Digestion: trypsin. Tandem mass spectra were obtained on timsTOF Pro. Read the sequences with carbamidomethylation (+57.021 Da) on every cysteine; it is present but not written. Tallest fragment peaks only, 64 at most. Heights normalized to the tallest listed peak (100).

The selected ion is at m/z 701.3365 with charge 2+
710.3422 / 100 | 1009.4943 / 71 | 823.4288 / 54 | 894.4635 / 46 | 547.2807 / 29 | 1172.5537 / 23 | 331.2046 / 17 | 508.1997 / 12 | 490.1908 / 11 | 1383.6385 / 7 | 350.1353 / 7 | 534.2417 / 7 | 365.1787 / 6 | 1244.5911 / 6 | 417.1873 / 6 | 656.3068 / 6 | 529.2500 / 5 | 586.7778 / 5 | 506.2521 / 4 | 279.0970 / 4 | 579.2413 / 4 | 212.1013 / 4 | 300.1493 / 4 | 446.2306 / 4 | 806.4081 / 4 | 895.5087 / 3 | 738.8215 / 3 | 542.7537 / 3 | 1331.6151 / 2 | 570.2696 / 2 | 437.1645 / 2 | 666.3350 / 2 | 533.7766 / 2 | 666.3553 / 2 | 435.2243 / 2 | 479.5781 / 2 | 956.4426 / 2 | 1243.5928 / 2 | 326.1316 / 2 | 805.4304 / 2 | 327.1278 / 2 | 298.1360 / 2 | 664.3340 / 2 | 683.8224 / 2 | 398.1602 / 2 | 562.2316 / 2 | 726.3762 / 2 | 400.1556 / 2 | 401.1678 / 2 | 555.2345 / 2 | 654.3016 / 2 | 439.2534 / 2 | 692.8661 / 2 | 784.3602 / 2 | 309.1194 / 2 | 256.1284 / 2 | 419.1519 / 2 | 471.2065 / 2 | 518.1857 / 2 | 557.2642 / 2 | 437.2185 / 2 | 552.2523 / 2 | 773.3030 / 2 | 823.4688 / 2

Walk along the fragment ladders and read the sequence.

Precursor record: m/z 701.3365 | charge 2+ | neutral mass 1400.658 Da.

y series (read from the C-terminus; start 19.018, water plus a proton):
y? 331.2046: +312.1868 = perhaps R + R
y? 446.2306: +115.0260 = D
y? 547.2807: +101.0501 = T
y? 710.3422: +163.0615 = Y
y? 823.4288: +113.0866 = L/I
y? 894.4635: +71.0347 = A
y? 1009.4943: +115.0308 = D
y? 1172.5537: +163.0594 = Y
y? 1243.5928: +71.0391 = A
What remains between the final y ion and the whole peptide (MH+)? 158.07 = a gap that fits A + S, or G + T (order open)

From the N-terminus, the b series, with one proton (1.007) as its origin:
b? 508.1997: +507.1924 = a gap that this step does not resolve
b? 579.2413: +71.0416 = A
b? 956.4426: +377.2013 = a gap that this step does not resolve

What the steps support is {158.07}AYDALYTD{312.1868}; they leave the rest open. L is written for L/I.

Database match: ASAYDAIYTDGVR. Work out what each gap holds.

Gap 158.07 -> AS (158.069)
Gap 312.1868 -> GVR (312.191)
Total: 1400.657 Da calculated, 1400.658 Da from the precursor.

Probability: 99%
Identified fragments: y3 +GVR (331.2046), y4 +D (446.2306), y5 +T (547.2807), y6 +Y (710.3422), y7 +I (823.4288), y8 +A (894.4635), y9 +D (1009.4943), y10 +Y (1172.5537), y10(2+) (586.7778), y11 +A (1243.5928), b5 (508.1997), b6 +A (579.2413), b9 +IYT (956.4426), y7-H2O (805.4304), y7-NH3 (806.4081), b3-H2O (212.1013), b5-H2O (490.1908), internal-YD (279.0970), internal-AYD (350.1353), internal-SAYD (437.1645)